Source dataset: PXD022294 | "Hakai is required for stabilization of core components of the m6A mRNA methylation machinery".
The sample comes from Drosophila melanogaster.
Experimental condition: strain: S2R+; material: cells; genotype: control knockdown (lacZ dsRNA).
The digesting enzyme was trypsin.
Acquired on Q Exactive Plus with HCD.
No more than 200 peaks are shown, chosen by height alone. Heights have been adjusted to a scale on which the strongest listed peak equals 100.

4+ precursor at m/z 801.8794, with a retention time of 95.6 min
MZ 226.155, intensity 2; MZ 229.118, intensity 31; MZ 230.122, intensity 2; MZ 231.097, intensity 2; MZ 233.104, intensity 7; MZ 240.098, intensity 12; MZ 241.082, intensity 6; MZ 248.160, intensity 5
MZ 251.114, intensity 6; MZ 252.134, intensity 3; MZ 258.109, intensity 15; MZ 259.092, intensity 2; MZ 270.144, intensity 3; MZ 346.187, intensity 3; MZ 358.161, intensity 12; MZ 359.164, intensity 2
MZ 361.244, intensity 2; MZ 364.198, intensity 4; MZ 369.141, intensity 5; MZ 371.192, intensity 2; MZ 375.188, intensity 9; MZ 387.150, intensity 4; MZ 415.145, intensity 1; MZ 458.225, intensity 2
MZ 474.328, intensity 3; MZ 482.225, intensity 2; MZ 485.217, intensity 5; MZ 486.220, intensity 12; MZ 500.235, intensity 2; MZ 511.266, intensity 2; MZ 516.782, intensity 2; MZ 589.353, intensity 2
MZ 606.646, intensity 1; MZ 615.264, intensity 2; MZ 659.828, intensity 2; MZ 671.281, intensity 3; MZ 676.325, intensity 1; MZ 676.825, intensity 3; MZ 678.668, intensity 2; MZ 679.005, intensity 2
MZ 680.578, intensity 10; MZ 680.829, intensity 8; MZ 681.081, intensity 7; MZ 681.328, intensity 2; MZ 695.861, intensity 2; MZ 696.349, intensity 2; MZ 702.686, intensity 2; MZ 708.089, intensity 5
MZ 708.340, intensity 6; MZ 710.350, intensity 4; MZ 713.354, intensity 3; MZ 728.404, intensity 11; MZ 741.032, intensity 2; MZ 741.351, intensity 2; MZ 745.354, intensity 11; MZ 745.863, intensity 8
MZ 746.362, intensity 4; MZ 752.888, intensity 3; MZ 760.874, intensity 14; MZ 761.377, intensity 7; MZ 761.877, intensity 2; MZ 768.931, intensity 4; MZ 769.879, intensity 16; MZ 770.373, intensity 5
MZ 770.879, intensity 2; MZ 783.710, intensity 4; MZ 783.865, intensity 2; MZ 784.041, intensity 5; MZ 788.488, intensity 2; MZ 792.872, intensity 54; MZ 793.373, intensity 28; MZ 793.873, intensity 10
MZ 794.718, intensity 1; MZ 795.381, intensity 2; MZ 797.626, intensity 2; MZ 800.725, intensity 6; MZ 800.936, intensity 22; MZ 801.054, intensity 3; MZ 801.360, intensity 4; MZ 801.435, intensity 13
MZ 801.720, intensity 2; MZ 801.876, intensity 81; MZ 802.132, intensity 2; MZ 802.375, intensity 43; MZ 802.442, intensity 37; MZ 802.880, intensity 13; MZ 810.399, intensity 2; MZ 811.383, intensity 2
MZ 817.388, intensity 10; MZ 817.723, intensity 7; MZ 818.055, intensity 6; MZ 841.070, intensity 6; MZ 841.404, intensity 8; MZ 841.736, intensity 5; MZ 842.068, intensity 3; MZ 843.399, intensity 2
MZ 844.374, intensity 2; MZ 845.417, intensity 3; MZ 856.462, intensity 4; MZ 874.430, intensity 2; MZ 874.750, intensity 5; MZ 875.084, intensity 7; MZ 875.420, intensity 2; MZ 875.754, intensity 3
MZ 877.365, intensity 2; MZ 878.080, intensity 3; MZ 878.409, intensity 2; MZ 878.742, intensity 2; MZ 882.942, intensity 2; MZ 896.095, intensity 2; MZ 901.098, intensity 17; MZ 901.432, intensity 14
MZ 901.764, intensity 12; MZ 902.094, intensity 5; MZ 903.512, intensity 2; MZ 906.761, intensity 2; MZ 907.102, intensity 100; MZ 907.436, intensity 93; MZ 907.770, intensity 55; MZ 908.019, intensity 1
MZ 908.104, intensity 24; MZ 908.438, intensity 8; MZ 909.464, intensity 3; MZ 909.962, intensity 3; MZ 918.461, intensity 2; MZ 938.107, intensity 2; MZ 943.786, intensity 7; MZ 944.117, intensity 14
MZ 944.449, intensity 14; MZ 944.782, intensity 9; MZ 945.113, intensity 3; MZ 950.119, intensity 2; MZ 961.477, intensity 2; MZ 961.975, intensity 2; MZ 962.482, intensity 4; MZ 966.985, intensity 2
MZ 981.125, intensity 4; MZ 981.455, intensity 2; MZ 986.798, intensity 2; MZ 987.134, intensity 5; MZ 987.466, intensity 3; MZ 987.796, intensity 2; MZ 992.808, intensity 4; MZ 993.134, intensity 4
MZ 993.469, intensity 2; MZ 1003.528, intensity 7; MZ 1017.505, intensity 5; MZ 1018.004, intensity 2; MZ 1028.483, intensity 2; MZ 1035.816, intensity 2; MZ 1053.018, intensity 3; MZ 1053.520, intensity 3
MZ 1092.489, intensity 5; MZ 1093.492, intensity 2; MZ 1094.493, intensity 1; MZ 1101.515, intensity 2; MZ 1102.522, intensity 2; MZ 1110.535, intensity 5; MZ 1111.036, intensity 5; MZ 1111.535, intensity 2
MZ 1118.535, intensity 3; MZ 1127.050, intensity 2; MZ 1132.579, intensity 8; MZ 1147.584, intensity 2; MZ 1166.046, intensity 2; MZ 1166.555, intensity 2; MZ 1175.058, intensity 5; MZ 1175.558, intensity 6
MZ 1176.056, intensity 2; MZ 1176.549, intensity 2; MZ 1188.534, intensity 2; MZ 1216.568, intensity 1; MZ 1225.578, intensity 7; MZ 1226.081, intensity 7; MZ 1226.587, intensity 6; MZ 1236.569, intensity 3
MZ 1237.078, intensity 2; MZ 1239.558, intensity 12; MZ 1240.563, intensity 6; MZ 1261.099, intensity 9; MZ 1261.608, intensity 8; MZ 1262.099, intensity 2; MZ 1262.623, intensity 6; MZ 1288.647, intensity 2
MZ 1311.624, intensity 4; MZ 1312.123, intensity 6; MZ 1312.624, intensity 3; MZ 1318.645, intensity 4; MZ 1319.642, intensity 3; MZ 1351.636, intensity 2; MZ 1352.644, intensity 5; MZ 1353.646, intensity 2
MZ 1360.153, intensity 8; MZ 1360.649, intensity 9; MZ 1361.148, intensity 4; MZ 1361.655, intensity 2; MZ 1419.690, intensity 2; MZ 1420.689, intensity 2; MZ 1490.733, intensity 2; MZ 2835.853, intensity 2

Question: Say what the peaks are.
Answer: 248.160 (y2); 361.244 (y3); 474.328 (y4); 589.353 (y5); 788.488 (y7); 903.512 (y8); 516.782 (y9++); 1147.584 (y10); 1318.645 (y12); 659.828 (y12++); 1419.690 (y13); 710.350 (y13++); 1490.733 (y14); 845.417 (y16++); 909.464 (y17++); 606.646 (y17+++); 966.985 (y18++); 1017.505 (y19++); 678.668 (y19+++); 1053.018 (y20++); 1110.535 (y21++); 1175.058 (y22++); 783.710 (y22+++); 1225.578 (y23++); 817.388 (y23+++); 1261.099 (y24++); 841.070 (y24+++); 1311.624 (y25++); 874.750 (y25+++); 1360.153 (y26++); 907.102 (y26+++); 992.808 (y28+++); 1035.816 (y29+++); 229.118 (b2); 358.161 (b3); 486.220 (b4); 1166.046 (y22-H2O++); 1216.568 (y23-H2O++); 1351.636 (y26-NH3++); 458.225 (a4); 797.626 (parent-NH3++++); 801.876 (parent++++); 231.097 (TE internal); 240.098 (EQ-H2O internal); 241.082 (EE-H2O internal); 252.134 (PTA-H2O internal); 258.109 (EQ internal); 259.092 (EE internal); 270.144 (PTA internal); 369.141 (EEQ-H2O internal); 371.192 (PTAT internal); 387.150 (EEQ internal); 500.235 (PTATE internal); 615.264 (PTATED internal); 230.122 (b2 M+1); 359.164 (b3 M+1); 679.005 (y19+++ M+1); 784.041 (y22+++ M+1); 802.132 (parent++++ M+1); 817.723 (y23+++ M+1); 818.055 (y23+++ M+2); 841.404 (y24+++ M+1); 841.736 (y24+++ M+2); 842.068 (y24+++ M+3); 875.084 (y25+++ M+1); 875.420 (y25+++ M+2); 875.754 (y25+++ M+3); 907.436 (y26+++ M+1); 907.770 (y26+++ M+2); 908.104 (y26+++ M+3); 909.962 (y17++ M+1); 993.134 (y28+++ M+1); 993.469 (y28+++ M+2); 1018.004 (y19++ M+1); 1053.520 (y20++ M+1); 1111.036 (y21++ M+1); 1111.535 (y21++ M+2); 1166.555 (y22-H2O++ M+1); 1175.558 (y22++ M+1); 1176.056 (y22++ M+2); 1176.549 (y22++ M+3); 1226.081 (y23++ M+1); 1226.587 (y23++ M+2); 1261.608 (y24++ M+1); 1262.099 (y24++ M+2); 1312.123 (y25++ M+1); 1312.624 (y25++ M+2); 1319.642 (y12 M+1); 1360.649 (y26++ M+1); 1361.148 (y26++ M+2); 1361.655 (y26++ M+3); 1420.689 (y13 M+1)

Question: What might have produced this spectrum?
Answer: VEEQPTATEDATDKAQATGNDEDAKDLITK
Match probability: 99%
Other possibilities: n/a

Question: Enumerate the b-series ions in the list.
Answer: b2, b3 and b4.